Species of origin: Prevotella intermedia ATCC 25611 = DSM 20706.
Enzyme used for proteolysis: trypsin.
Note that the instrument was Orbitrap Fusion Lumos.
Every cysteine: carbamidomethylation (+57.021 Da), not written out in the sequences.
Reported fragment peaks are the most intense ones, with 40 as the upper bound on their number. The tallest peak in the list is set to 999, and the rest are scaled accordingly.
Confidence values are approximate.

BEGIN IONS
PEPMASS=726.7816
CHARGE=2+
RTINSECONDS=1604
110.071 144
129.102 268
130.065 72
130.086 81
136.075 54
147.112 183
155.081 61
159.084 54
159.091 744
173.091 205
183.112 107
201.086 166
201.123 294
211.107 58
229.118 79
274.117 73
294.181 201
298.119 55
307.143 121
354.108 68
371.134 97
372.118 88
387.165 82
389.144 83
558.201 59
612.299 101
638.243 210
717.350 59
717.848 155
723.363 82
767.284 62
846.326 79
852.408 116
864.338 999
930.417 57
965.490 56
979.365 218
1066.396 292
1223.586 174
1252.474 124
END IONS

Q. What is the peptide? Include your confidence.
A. AEWSDPESDECK
Probability correct: 0.99

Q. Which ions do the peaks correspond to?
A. y(1)-H2O = 129.10, y(1)-NH3 = 130.09, y(1) = 147.11, imm(W) = 159.09, a(2) = 173.09, b(2) = 201.09, internal-WS = 274.12, y(2) = 307.14, internal-WSD-H2O = 371.13, b(3) = 387.17, internal-WSD = 389.14, internal-PESDE = 558.20, y(5) = 638.24, y(6) = 767.28, y(7)-H2O = 846.33, y(7) = 864.34, y(8) = 979.37, y(9) = 1066.40, y(10) = 1252.47
Probable co-eluting peptide: EVGGGSLEADKDFK, 2+, precursor 726.35. Ions: b(2) = 229.12, y(2) = 294.18, y(6) = 723.36, y(7) = 852.41, y(8) = 965.49, y(12) = 1223.59